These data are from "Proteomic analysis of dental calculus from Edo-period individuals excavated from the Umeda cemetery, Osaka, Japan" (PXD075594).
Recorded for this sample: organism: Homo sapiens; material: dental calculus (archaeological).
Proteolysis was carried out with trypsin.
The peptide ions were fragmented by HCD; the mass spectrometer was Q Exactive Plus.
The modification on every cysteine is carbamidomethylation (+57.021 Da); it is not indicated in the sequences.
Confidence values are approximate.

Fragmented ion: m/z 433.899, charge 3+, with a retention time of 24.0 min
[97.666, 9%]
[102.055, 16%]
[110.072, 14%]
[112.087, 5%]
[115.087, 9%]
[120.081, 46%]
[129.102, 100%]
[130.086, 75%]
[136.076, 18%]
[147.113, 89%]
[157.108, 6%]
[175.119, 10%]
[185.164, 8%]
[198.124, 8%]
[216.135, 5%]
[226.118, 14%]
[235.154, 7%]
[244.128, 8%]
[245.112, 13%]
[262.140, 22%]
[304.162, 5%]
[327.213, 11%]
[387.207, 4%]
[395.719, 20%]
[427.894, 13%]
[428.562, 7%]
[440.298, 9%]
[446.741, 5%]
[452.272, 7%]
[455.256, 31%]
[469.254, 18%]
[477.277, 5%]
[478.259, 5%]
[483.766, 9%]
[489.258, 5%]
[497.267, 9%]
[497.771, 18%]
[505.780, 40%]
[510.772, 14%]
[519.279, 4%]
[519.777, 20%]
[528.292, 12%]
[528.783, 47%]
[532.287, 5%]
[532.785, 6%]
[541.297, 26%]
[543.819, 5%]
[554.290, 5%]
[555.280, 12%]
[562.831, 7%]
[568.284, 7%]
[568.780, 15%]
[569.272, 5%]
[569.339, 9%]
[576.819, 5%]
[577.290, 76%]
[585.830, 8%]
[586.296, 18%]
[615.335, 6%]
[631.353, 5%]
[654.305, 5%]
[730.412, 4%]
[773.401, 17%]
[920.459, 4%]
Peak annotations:
147.113,y1 +K
262.140,y2 +N[Deamidated]
235.154,b4^2
395.719,b7^2 +YTG
469.254,b8^2 +F
519.777,b9^2 +T
577.290,b10^2 +N[Deamidated]
129.102,y1-H2O
130.086,y1-NH3
244.128,y2-H2O
245.112,y2-NH3
120.081,b2-NH3^2
452.272,b4-NH3
615.335,b5-NH3
773.401,b7-NH3
387.207,b7-NH3^2
510.772,b9-H2O^2
568.284,b10-H2O^2
568.780,b10-NH3^2
427.894,p-H2O^3
112.087,imm. R-NH3
136.076,imm. Y
Candidate: RVGRYTGFTN[Deamidated]K
Conf.: 99%
PTMs: deamidation on N10; Formula: C57H90N18O17; Precursor neutral mass: 1298.675 Da